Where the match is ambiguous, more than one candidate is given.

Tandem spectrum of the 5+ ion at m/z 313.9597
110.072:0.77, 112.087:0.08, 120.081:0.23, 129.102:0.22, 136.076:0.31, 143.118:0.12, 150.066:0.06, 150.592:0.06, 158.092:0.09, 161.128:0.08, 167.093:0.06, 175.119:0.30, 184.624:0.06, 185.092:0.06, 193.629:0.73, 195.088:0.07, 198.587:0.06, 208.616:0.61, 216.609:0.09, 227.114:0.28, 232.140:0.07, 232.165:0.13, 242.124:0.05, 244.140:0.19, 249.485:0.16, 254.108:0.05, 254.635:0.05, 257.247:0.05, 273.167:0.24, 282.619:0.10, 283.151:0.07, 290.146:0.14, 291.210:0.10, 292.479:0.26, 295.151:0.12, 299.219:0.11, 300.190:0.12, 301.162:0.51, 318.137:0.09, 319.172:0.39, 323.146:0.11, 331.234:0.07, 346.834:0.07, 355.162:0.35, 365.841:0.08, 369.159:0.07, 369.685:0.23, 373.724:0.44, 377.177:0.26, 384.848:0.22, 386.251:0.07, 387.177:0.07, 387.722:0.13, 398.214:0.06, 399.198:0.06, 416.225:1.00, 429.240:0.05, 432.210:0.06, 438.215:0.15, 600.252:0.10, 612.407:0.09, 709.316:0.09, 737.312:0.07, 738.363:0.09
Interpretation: SRGLGGYHGAGHPSGR, secure, 99%
Error: +0.9 ppm; Explained intensity: 57%; Organism: Homo sapiens; Order taken from the database: S1-R2, G9-H12
Peaks accounted for: 175.119 (y1) | 232.140 (y2) | 319.172 (y3) | 416.225 (y4) | 208.616 (y4²⁺) | 738.363 (y8) | 369.685 (y8²⁺) | 438.215 (y9²⁺) | 292.479 (y9³⁺) | 346.834 (y10³⁺) | 365.841 (y11³⁺) | 384.848 (y12³⁺) | 244.140 (b2) | 301.162 (b3) | 158.092 (y1-NH3) | 398.214 (y4-H2O) | 399.198 (y4-NH3) | 227.114 (b2-NH3) | 283.151 (b3-H2O) | 273.167 (a3) | 167.093 (int. HG-CO) | 185.092 (int. PS) | 195.088 (int. HG) | 323.146 (int. HGAG) | 110.072 (Imm-H) | 112.087 (Imm-R-NH3) | 136.076 (Imm-Y)

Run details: The biological source of the sample is Homo sapiens. The sample: strain: HEK293; material: cells; fraction: 03. Digest: trypsin. The peptide ions were fragmented by HCD.